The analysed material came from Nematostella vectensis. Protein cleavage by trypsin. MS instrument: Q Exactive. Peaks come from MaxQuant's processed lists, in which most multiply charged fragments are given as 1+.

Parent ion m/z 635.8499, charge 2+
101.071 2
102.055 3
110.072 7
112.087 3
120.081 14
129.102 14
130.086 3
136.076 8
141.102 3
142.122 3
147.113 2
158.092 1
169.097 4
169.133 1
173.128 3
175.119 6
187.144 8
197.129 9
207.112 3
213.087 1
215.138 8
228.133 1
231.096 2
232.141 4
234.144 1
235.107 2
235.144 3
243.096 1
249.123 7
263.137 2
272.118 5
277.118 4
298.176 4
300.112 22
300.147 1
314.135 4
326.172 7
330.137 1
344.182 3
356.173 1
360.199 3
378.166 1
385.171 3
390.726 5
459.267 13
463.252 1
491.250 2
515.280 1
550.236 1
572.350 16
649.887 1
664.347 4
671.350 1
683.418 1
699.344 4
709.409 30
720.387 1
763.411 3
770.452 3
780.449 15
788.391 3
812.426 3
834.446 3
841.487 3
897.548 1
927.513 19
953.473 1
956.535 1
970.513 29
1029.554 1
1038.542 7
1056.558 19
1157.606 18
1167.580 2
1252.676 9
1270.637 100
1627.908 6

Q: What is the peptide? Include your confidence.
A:
- LTEFAHIVQGR (99%)

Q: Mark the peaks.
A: 175.119 (y1), 232.141 (y2), 360.199 (y3), 459.267 (y4), 572.350 (y5), 709.409 (y6), 780.449 (y7), 390.726 (y7^2), 927.513 (y8), 1056.558 (y9), 1157.606 (y10), 215.138 (b2), 344.182 (b3), 491.250 (b4), 699.344 (b6), 812.426 (b7), 158.092 (y1-NH3), 763.411 (y7-NH3), 1038.542 (y9-H2O), 197.129 (b2-H2O), 326.172 (b3-H2O), 187.144 (a2), 463.252 (a4), 671.350 (a6), 213.087 (TE-H2O internal), 228.133 (VQ internal), 231.096 (TE internal), 249.123 (EF-CO internal), 277.118 (EF internal), 356.173 (FAH internal), 378.166 (TEF internal), 101.071 (imm Q), 102.055 (imm E), 110.072 (imm H), 112.087 (imm R-NH3), 120.081 (imm F)